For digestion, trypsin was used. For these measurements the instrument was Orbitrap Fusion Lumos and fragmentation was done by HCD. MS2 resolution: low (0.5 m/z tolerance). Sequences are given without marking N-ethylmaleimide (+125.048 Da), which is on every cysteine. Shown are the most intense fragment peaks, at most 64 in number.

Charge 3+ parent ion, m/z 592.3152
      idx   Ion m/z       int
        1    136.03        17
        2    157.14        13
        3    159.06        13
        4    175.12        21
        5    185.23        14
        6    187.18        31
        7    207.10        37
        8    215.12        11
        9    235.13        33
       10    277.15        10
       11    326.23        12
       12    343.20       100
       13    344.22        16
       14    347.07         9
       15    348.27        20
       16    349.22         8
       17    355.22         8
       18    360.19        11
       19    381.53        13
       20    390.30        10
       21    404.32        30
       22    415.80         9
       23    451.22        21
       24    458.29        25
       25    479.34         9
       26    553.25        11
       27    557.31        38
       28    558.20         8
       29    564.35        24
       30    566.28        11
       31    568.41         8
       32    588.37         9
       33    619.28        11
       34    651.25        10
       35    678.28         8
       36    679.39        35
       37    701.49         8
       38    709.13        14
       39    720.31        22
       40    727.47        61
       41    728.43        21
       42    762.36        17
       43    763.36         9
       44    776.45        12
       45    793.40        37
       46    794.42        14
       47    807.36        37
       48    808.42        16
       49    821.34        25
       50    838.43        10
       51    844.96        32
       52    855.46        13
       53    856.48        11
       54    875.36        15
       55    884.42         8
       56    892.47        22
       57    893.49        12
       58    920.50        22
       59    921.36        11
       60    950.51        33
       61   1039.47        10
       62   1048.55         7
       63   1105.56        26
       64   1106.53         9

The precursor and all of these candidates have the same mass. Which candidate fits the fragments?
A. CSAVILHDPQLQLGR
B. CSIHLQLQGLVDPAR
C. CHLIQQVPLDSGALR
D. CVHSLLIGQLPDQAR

CSIHLQLQGLVDPAR, candidate B.

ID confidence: confident, 99%
Fragment annotation: 175.12 y1 +R; 343.20 y3 +PA; 458.29 y4 +D; 557.31 y5 +V; 727.47 y7 +GL; 855.46 y8 +Q; 566.28 b4; 679.39 b5 +L; 807.36 b6 +Q; 404.32 b6^2; 920.50 b7 +L; 1048.55 b8 +Q; 1105.56 b9 +G; 553.25 b9^2; 157.14 y1-18; 326.23 y3-17; 355.22 y7-18^2; 838.43 y8-17; 558.20 y5 iso1; 728.43 y7 iso1; 808.42 b6 iso1; 921.36 b7 iso1; 1106.53 b9 iso1